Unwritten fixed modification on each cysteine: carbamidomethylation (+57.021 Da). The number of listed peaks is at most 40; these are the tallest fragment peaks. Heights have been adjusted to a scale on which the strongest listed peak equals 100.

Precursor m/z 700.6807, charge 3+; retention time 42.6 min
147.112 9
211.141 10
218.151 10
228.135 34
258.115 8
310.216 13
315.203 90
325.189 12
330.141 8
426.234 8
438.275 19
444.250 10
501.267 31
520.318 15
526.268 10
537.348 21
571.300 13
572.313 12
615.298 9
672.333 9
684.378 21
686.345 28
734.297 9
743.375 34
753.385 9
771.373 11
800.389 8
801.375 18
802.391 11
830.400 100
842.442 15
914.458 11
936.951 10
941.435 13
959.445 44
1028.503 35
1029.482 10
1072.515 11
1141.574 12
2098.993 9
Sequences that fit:
1. INPIVM[Oxidation]SAGELESGNAGEPAK (confidence 99%)
Mods: oxidation on M6; Formula: C88H146N24O33S; Intensity explained: 79%; Bonds covered: 17 of 20; Neutral mass: 2099.020 Da; Order taken from the database: I1-N2, S7-A8, G9-E10
Annotated peaks: 830.400 = y(9); 315.203 = y(3); 959.445 = y(10); 1028.503 = b(10); 228.135 = b(2); 743.375 = y(8); 501.267 = y(5); 686.345 = y(7); 537.348 = b(5); 684.378 = b(6); 438.275 = b(4); 520.318 = b(5)-17; 842.442 = b(8); 941.435 = y(10)-18; 572.313 = y(6); 1141.574 = b(11); 325.189 = b(3); 1072.515 = y(11); 218.151 = y(2); 444.250 = y(4); 936.951 = y(19)(2+); 753.385 = b(7)-18; 147.112 = y(1); 330.141 = int(SGNA); 426.234 = y(4)-18

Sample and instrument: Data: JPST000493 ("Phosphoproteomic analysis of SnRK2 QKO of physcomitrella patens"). Sample details: organism: Physcomitrella patens. Proteins were cut into peptides with trypsin. Acquisition instrument: TripleTOF 5600.